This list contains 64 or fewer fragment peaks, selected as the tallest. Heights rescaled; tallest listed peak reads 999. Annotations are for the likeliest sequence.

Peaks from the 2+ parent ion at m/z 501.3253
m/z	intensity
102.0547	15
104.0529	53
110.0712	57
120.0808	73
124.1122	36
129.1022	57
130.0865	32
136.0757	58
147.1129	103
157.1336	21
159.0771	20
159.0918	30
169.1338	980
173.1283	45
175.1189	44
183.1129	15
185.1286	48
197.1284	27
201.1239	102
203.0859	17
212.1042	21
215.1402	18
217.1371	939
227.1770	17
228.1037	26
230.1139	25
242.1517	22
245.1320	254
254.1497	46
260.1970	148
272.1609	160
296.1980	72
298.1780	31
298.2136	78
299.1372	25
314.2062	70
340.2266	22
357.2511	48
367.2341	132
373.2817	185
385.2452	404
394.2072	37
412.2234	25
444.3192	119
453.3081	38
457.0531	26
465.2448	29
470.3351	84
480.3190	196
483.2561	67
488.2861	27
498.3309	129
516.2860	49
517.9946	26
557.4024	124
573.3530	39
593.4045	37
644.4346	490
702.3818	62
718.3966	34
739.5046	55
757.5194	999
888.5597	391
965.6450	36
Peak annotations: 147.1129 y1 +K, 260.1970 y2 +L, 373.2817 y3 +L, 444.3192 y4 +A, 557.4024 y5 +L, 644.4346 y6 +S, 757.5194 y7 +L, 888.5597 y8 +M, 245.1320 b2 +LM, 129.1022 y1-H2O, 130.0865 y1-NH3, 314.2062 y6-NH3++, 739.5046 y7-H2O, 217.1371 a2, 157.1336 internal-LA-CO, 173.1283 internal-LS-CO, 183.1129 internal-LS-H2O, 185.1286 internal-LA, 201.1239 internal-LS, 227.1770 internal-LL, 254.1497 internal-SLA-H2O, 272.1609 internal-SLA, 298.2136 internal-LAL, 385.2452 internal-LSLA, 104.0529 imm(M)
Top hit: LMLSLALLK
Estimated confidence: 99%
Mods: none
Precursor error: +0.6 ppm
Explained intensity: 64%
Bonds covered: 8 of 8
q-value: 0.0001

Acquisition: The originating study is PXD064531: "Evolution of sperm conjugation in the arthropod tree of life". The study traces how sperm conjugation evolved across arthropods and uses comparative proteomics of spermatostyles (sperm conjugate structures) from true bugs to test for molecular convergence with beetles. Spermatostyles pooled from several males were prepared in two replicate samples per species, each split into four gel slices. Sample conditions: organism: Cuerna striata; material: spermatostyles (pooled from several males); extract: SDS-PAGE gel slice, in-gel tryptic digest; fraction: gel slice 2. The protease here was trypsin. Acquisition was done on Orbitrap Fusion Lumos.